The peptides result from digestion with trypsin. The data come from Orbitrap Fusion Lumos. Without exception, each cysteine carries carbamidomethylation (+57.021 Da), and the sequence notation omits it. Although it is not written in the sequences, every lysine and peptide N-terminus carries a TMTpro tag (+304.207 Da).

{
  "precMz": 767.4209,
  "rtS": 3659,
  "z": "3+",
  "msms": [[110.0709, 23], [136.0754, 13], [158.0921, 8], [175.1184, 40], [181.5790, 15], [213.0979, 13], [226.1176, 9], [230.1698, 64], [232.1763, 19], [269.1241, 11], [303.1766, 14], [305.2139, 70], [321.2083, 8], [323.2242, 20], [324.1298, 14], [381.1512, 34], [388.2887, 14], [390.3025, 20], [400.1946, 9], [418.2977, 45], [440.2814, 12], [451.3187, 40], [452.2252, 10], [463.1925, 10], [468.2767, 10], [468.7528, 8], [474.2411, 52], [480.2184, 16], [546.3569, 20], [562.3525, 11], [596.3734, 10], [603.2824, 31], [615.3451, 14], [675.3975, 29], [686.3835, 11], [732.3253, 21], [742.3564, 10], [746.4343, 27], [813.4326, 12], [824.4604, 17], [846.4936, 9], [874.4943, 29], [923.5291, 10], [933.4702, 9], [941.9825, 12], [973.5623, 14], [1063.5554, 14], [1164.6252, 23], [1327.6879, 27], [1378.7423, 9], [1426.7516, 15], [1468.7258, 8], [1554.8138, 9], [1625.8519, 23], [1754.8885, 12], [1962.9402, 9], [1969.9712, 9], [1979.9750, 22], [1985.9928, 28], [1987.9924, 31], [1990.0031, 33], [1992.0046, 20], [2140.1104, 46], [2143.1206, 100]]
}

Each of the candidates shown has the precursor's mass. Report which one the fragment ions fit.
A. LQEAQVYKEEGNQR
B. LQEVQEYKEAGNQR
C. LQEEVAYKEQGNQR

A, namely LQEAQVYKEEGNQR. Compare the matched b and y ions: 19 for A, 11 for B and 11 for C.

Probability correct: 99%
Fragment assignments: 305.2139 tag ion; 474.2411 y4; 418.2977 b1; 175.1184 y1; 603.2824 y5; 675.3975 b3; 874.4943 b5; 1327.6879 y8; 746.4343 b4; 1625.8519 y11; 1164.6252 y7; 732.3253 y6; 546.3569 b2; 390.3025 a1; 1426.7516 y9; 303.1766 y2; 973.5623 b6; 136.0754 Imm-Y; 1754.8885 y12; 941.9825 y13++; 813.4326 y11++; 933.4702 y13-NH3++; 1554.8138 y10; 846.4936 a5; 400.1946 y3-NH3; 158.0921 y1-NH3